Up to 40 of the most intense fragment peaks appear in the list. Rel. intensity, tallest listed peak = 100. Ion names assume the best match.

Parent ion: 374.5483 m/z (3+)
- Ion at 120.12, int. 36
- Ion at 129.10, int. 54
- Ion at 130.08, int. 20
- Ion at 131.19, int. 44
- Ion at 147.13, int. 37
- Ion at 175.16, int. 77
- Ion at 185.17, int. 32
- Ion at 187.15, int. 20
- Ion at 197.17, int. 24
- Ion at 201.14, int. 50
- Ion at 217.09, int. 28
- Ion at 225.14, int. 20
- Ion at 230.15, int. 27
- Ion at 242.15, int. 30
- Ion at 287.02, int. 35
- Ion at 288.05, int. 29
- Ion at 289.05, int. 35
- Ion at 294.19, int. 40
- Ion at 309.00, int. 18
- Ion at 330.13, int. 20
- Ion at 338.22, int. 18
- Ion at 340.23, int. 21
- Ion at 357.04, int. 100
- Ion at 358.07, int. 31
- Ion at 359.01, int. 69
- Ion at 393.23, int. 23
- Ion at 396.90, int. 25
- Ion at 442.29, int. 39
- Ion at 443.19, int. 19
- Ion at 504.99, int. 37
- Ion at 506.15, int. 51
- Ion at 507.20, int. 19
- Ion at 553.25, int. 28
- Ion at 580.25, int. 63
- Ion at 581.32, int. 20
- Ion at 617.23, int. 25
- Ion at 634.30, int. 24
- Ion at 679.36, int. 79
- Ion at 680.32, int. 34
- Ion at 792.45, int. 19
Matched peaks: y1 = 175.16, a2 = 187.15, b2-H2O = 197.17, b3 = 330.13, y2 = 338.22, y5 2+ = 340.23, y6 2+ = 396.90, y8 2+ = 504.99, y4 = 580.25, y4 iso1 = 581.32, y5 = 679.36, y5 iso1 = 680.32, y6 = 792.45
Shortlist:
- ITDIVNKYR, confident
Mods: none
Formula: C50H84N14O15
Calculated mass: 1120.6241 Da
Error: -0.9 ppm
Matched intensity: 32%
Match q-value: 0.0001

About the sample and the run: Taxonomy: Mus musculus. The sample: material: foetal testis; time: embryonic day 16.5; genotype: Spocd1 HA-tagged (Spocd1HA/+); treatment: benzonase; extract: anti-HA immunoprecipitation. enzyme=trypsin. The measurements used Orbitrap Fusion Lumos as the mass spectrometer and HCD for fragmentation. MS2 resolution: low (0.5 m/z tolerance).